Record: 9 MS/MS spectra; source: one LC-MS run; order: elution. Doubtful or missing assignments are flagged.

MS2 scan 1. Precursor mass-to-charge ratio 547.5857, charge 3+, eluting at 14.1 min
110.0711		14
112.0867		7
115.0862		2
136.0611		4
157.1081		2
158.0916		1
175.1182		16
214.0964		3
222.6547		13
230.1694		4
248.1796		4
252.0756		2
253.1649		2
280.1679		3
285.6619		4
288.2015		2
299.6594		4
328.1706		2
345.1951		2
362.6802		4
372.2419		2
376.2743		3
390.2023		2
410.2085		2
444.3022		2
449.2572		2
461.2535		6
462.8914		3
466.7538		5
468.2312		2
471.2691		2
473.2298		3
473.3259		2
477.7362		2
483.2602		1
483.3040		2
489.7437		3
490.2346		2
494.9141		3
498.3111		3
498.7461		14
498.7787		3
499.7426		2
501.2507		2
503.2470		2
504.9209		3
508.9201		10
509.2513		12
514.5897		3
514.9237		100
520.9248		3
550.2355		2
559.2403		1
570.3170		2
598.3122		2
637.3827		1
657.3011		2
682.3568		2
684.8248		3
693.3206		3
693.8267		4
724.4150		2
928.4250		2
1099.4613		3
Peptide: (+229.16)-SSGHGS(+79.97)MEDLRR, very strong
Formula: C59[13C]4H107N21[15N]O25PS | Calculated mass: 1639.7341 Da | Protein: Uncharacterized protein rab11fip1b isoform X1 (rab11fip1b, A0A8M2BBC4) | Position in protein: 318-329 | Stretches of unproven order: S1-G3, M7-E8, L10-R11
Identified fragments: immonium H (110.0711) | immonium R-NH3 (112.0867) | y1-H2O (157.1081) | y1-NH3 (158.0916) | y1 (175.1182) | y3²⁺ (222.6547) | whole tag (230.1694) | y4²⁺ (280.1679) | b4²⁺ (299.6594) | b5²⁺ (328.1706) | b6-H3PO4²⁺ (362.6802) | y6²⁺ (410.2085) | y3 (444.3022) | b3 (461.2535) | y8-H3PO4²⁺ (473.2298) | precursor-H3PO4³⁺ (514.9237) | b9-H3PO4²⁺ (550.2355) | a4 (570.3170) | b4 (598.3122) | b11-H3PO4²⁺ (684.8248) | b9-H3PO4 (1099.4613)

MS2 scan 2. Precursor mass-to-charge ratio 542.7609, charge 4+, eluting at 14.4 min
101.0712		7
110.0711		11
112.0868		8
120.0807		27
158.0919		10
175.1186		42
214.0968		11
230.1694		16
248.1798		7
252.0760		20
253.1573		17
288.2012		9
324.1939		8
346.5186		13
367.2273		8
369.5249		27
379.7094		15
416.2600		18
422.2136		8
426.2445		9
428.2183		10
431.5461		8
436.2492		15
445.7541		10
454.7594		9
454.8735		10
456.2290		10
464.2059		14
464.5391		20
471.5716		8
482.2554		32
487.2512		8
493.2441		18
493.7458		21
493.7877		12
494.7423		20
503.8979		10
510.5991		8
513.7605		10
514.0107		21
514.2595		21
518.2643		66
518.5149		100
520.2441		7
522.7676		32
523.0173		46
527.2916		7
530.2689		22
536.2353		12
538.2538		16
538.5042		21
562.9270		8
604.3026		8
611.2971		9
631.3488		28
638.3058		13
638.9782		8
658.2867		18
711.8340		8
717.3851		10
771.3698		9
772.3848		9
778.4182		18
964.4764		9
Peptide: (+229.16)-HN(+0.98)ENRRS(+79.97)GEFSQQLR, strong
Formula: C83[13C]4H140N30[15N]O32P | Calculated mass: 2167.0123 Da | Protein: Kinesin-like protein KIF13B isoform X1 (kif13ba, A0A8M2BH26) | Position in protein: 1790-1804 | Stretches of unproven order: N4-R6, G8-E9, S11-Q12
Identified fragments: immonium Q (101.0712) | immonium H (110.0711) | immonium R-NH3 (112.0868) | immonium F (120.0807) | y1-NH3 (158.0919) | y1 (175.1186) | whole tag (230.1694) | y2 (288.2012) | b6³⁺ (346.5186) | b1 (367.2273) | y3 (416.2600) | b9³⁺ (464.2059) | b9³⁺ M+1 (464.5391) | b2 (482.2554) | precursor-H3PO4⁴⁺ (518.2643) | precursor-H3PO4⁴⁺ M+1 (518.5149) | y4-NH3 (527.2916) | precursor-H2O⁴⁺ (538.2538) | precursor-NH3⁴⁺ (538.5042) | y13³⁺ (562.9270) | b3 (611.2971) | y5 (631.3488) | y6 (778.4182) | y8 (964.4764)

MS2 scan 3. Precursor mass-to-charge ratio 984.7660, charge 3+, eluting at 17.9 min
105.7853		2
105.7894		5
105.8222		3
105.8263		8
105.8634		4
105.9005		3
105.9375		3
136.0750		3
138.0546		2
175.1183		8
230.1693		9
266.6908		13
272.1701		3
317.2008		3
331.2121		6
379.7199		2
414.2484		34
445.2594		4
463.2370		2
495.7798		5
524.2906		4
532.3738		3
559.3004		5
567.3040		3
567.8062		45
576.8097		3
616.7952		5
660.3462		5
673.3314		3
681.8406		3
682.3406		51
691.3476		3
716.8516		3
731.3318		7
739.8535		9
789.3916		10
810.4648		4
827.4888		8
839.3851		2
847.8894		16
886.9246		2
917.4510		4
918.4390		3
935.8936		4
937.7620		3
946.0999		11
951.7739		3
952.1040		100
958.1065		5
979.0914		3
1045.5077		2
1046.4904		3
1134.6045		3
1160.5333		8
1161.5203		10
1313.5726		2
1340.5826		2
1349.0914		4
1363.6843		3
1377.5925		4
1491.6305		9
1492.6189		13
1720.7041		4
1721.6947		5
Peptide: (+229.16)-SQNTEQQDSEN(+0.98)GGDSGYPS(+79.97)EK(+229.16)R, strong
Formula: C110[13C]8H185N32[15N]2O52P | Calculated mass: 2951.2824 Da | Protein: Eukaryotic elongation factor 2 kinase (eef2k, E7F318) | Position in protein: 448-469 | Stretches of unproven order: S9-N11, G12-D14, S15-Y17, P18-S19
Identified fragments: immonium Y (136.0750) | y1 (175.1183) | whole tag (230.1693) | y2²⁺ (266.6908) | b1 (317.2008) | y3²⁺ (331.2121) | y5-H3PO4²⁺ (414.2484) | b2 (445.2594) | y5²⁺ (463.2370) | y6-H3PO4²⁺ (495.7798) | y7-H3PO4²⁺ (524.2906) | y2 (532.3738) | b3 (559.3004) | y8-H3PO4²⁺ (567.8062) | y8²⁺ (616.7952) | b4 (660.3462) | y11-H3PO4²⁺ (682.3406) | y11²⁺ (731.3318) | y12-H3PO4²⁺ (739.8535) | b5 (789.3916) | y5-H3PO4 (827.4888) | y14-H3PO4²⁺ (847.8894) | b6 (917.4510) | precursor-H3PO4³⁺ (952.1040) | precursor-NH3³⁺ (979.0914) | b7 (1045.5077) | y8-H3PO4 (1134.6045) | b8 (1160.5333) | y11-H3PO4 (1363.6843) | b11 (1491.6305) | b14 (1720.7041) | b14 M+1 (1721.6947)

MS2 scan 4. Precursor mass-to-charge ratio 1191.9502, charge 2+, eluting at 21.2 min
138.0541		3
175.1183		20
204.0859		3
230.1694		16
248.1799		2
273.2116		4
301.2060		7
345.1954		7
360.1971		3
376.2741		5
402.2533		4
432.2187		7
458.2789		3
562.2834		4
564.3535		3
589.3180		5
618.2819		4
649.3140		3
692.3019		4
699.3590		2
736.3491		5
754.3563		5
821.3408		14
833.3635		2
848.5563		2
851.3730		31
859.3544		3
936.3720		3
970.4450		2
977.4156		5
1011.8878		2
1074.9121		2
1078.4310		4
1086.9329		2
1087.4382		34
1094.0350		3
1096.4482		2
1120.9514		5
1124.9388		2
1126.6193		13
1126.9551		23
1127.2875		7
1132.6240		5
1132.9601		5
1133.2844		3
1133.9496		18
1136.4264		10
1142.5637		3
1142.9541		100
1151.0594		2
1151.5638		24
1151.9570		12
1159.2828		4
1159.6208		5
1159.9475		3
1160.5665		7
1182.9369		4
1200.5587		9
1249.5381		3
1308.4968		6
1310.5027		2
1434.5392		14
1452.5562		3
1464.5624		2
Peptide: (+229.16)-ATC(+57.02)SS(+79.97)N(+0.98)GSGGEEDEMEAADR, strong
Formula: C84[13C]4H141N25[15N]O45PS2 | Calculated mass: 2381.8828 Da | Protein: Histone acetyltransferase (kat8, A0A8M1PHR3) | Position in protein: 36-55 | Stretches of unproven order: S5-N6, G7-S8, G9-E12, M15-E16, A17-D19
Identified fragments: y1 (175.1183) | whole tag (230.1694) | a1 (273.2116) | b1 (301.2060) | b2 (402.2533) | y4 (432.2187) | b3 (562.2834) | b4 (649.3140) | y6 (692.3019) | y7 (821.3408) | b6-H3PO4 (833.3635) | y8 (936.3720) | b8-H3PO4 (977.4156) | precursor-H3PO4²⁺ (1142.9541) | precursor-H2O²⁺ (1182.9369) | y12 (1308.4968) | y14-H2O (1434.5392) | y14 (1452.5562) | b13-H3PO4 (1464.5624)

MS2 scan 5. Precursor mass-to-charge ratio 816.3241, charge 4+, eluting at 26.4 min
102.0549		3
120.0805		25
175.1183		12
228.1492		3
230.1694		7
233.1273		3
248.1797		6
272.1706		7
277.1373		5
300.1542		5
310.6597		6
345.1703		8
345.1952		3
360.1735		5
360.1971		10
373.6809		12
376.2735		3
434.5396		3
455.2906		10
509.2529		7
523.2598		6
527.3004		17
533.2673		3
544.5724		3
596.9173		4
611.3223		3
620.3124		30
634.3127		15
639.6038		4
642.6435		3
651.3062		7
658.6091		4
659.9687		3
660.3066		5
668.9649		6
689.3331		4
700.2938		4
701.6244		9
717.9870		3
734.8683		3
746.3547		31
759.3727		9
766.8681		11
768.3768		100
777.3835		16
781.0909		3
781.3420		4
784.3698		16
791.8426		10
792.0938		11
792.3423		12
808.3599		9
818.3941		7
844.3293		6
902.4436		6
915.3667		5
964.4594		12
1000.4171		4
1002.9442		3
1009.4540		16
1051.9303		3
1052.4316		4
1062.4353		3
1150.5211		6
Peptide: (+229.16)-RS(+79.97)PS(+79.97)YGRHS(+79.97)PYEQGEFAGS(+79.97)PYGQR, strong; alternatively (+229.16)-RS(+79.97)PS(+79.97)Y(+79.97)GRHSPYEQGEFAGS(+79.97)PYGQR, very weak
Formula: C126[13C]4H193N38[15N]O52P4 | Calculated mass: 3261.2712 Da | Protein: Cyclin-dependent kinase 13 (cdk13, E7F092) | Position in protein: 299-322 | Stretches of unproven order: R1-S2, P3-E15, G18-S19, G22-Q23
Identified fragments, taking the likeliest candidate: immonium E (102.0549) | immonium F (120.0805) | y1 (175.1183) | b2-H3PO4²⁺ (228.1492) | whole tag (230.1694) | b2²⁺ (277.1373) | y5²⁺ (310.6597) | y6-H3PO4²⁺ (345.1703) | b4-H3PO4²⁺ (360.1735) | y3 (360.1971) | y7-H3PO4²⁺ (373.6809) | b2-H3PO4 (455.2906) | y4 (523.2598) | y5 (620.3124) | y6-H3PO4 (689.3331) | b9-H3PO4²⁺ (700.2938) | y7-H3PO4 (746.3547) | y7 (844.3293) | y8 (915.3667) | y9-H3PO4 (964.4594) | b15-H3PO4²⁺ (1051.9303) | b15-H3PO4²⁺ M+1 (1052.4316) | y9 (1062.4353) | y11-H3PO4 (1150.5211)

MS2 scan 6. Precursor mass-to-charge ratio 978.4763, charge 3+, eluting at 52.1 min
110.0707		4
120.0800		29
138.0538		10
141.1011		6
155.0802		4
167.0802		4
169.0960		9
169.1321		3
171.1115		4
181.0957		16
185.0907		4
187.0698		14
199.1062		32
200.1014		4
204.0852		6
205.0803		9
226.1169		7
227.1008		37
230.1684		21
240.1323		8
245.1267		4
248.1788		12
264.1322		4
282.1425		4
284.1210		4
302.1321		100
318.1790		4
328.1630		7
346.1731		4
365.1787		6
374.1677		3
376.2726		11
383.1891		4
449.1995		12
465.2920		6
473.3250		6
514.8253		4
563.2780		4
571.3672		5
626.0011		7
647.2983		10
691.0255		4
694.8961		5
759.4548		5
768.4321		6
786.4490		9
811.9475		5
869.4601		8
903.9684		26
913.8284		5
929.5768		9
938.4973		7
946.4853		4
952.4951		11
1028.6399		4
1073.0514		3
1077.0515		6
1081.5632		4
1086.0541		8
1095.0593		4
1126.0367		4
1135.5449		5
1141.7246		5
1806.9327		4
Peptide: (+229.16)-NIK(+229.16)DVLSC(+57.02)FSDS(+79.97)PPSTPTFPEG, very strong
Formula: C121[13C]8H200N27[15N]2O44PS | Calculated mass: 2932.3971 Da | Protein: acetyl-CoA carboxylase (acaca, A0A8M9PK80) | Position in protein: 1282-1303 | Stretches of unproven order: N1-D4, S7-C8, S12-T16, P17-T18, E21-G22
Identified fragments: immonium F (120.0800) | int. PS-H2O (167.0802) | int. TP-CO (171.1115) | int. TP-H2O (181.0957) | int. PS (185.0907) | y2-H2O (187.0698) | int. TP (199.1062) | y2 (205.0803) | int. PE (227.1008) | whole tag (230.1684) | int. FP (245.1267) | int. PPS-H2O (264.1322) | int. PPS (282.1425) | y3-H2O (284.1210) | y3 (302.1321) | int. PTF-H2O (328.1630) | int. PTF (346.1731) | int. FPE (374.1677) | int. PPST (383.1891) | y4 (449.1995) | b4²⁺ (465.2920) | b5²⁺ (514.8253) | b6²⁺ (571.3672) | y6 (647.2983) | b8²⁺ (694.8961) | b9²⁺ (768.4321) | b10²⁺ (811.9475) | b11²⁺ (869.4601) | b12-H3PO4²⁺ (903.9684) | b4 (929.5768) | b13-H3PO4²⁺ (952.4951) | b5 (1028.6399) | b16-H3PO4²⁺ (1095.0593) | b16-NH3²⁺ (1135.5449) | b6 (1141.7246) | b12-H3PO4 (1806.9327)

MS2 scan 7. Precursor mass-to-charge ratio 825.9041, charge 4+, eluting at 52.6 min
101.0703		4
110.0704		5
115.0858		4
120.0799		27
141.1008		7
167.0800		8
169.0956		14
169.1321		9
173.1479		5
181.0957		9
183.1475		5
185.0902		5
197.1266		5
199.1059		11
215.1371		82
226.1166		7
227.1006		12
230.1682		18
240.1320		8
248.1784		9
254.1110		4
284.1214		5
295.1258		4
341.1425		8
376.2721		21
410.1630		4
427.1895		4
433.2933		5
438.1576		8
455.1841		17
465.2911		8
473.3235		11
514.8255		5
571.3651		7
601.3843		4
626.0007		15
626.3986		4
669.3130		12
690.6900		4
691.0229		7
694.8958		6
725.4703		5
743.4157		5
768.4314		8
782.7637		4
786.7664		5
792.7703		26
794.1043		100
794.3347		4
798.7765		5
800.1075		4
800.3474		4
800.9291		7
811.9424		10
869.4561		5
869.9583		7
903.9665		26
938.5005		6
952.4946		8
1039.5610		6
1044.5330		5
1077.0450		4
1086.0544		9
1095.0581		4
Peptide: (+229.16)-NIK(+229.16)DVLSC(+57.02)FSDS(+79.97)PPSTPTFPEGGNPV, strong
Formula: C137[13C]8H225N32[15N]2O49PS | Calculated mass: 3299.5827 Da | Protein: acetyl-CoA carboxylase (acaca, A0A8M9PK80) | Position in protein: 1282-1307 | Stretches of unproven order: N1-D4, S7-C8, S12-F19, P20-N24, P25-V26
Identified fragments: immonium F (120.0799) | y2-H2O (197.1266) | y2 (215.1371) | whole tag (230.1682) | int. PEG (284.1214) | int. PEGG (341.1425) | int. PEGGN (455.1841) | b4²⁺ (465.2911) | b5²⁺ (514.8255) | b6²⁺ (571.3651) | y7 (669.3130) | b8²⁺ (694.8958) | b9²⁺ (768.4314) | b10²⁺ (811.9424) | b11²⁺ (869.4561) | b11²⁺ M+1 (869.9583) | b12-H3PO4²⁺ (903.9665) | b13-H3PO4²⁺ (952.4946) | b15-H3PO4²⁺ (1044.5330) | b16-H3PO4²⁺ (1095.0581)

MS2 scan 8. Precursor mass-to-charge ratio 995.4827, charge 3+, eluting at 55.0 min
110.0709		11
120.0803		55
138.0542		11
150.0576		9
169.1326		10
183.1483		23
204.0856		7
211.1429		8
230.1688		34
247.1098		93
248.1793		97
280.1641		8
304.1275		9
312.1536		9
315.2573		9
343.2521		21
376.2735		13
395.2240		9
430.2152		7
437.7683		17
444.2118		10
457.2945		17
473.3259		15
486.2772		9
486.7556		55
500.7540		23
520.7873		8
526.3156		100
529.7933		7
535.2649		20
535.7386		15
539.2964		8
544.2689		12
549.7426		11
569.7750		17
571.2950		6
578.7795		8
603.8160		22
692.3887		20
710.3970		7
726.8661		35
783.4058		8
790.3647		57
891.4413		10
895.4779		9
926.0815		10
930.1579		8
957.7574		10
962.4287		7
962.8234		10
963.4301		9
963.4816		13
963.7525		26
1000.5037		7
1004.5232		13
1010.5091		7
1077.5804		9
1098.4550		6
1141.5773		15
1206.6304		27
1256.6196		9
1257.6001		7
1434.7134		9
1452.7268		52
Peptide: (+229.16)-M(+15.99)QAMSLVVTDGDGEQNEMRNLQDR via the M+2 peak, very weak; alternatively (+229.16)-MQAM(+15.99)SLVVTDGDGEQNEMRNLQDR via the M+2 peak, very weak; alternatively (+229.16)-AGSMSSDPDDSDNGGLDHHTRRAK(+229.16), very weak
Identified fragments, taking the likeliest candidate: whole tag (230.1688) | b9 (1206.6304)

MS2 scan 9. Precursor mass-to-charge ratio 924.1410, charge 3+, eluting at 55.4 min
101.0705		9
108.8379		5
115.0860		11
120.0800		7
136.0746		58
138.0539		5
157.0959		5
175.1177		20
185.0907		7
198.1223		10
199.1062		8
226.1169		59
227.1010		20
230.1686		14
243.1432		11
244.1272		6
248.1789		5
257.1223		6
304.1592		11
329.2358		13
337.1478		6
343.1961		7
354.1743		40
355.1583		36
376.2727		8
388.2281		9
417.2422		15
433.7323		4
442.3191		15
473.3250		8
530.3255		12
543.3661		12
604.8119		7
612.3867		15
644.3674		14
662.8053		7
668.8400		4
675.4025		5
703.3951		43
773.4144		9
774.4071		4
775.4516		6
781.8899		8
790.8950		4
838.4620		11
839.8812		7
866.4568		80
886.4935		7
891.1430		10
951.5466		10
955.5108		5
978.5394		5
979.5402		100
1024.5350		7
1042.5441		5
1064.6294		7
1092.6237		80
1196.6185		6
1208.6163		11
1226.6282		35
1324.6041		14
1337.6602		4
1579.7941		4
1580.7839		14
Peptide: (+229.16)-VLTC(+57.02)YLLPQQPSSS(+79.97)LENLLER via the M+1 peak, weak; alternatively (+229.16)-VLTC(+57.02)YLLPQQ(+0.98)PSS(+79.97)SLENLLER, very weak; alternatively (+229.16)-VLTC(+57.02)YLLPQ(+0.98)QPSS(+79.97)SLENLLER, very weak; alternatively (+229.16)-VLTC(+57.02)YLLPQQPSS(+79.97)SLENLLER via the M+1 peak, very weak
Protein: Protein scribble homolog (scrib, Q4H4B6) | Position in protein: 410-430
Identified fragments, taking the likeliest candidate: immonium Q (101.0705) | immonium Y (136.0746) | int. PS-CO (157.0959) | y1 (175.1177) | int. PS (185.0907) | int. PQ-CO (198.1223) | int. PQ (226.1169) | whole tag (230.1686) | int. QQ (257.1223) | y2 (304.1592) | b1 (329.2358) | int. PQQ (354.1743) | y3 (417.2422) | b2 (442.3191) | y4 (530.3255) | b3 (543.3661) | y5 (644.3674) | y11²⁺ (662.8053) | a4 (675.4025) | b4 (703.3951) | y6 (773.4144) | a5 (838.4620) | b5 (866.4568) | y7 (886.4935) | precursor-H3PO4³⁺ (891.1430) | a6 (951.5466) | y8-H3PO4 (955.5108) | b6 (979.5402) | y9-H3PO4 (1042.5441) | a7 (1064.6294) | b7 (1092.6237) | y11-H3PO4 (1226.6282) | y11 (1324.6041) | y14-H3PO4 (1579.7941) | y14-H3PO4 M+1 (1580.7839)

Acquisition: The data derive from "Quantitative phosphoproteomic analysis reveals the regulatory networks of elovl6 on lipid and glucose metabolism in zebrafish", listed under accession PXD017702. The material is from Danio rerio. The sample: material: liver; extract: IMAC phosphopeptide enrichment; tmt mix: wild type and elovl6 knockout livers. enzyme=trypsin. Fragmentation was carried out by HCD, with Q Exactive Plus as the instrument.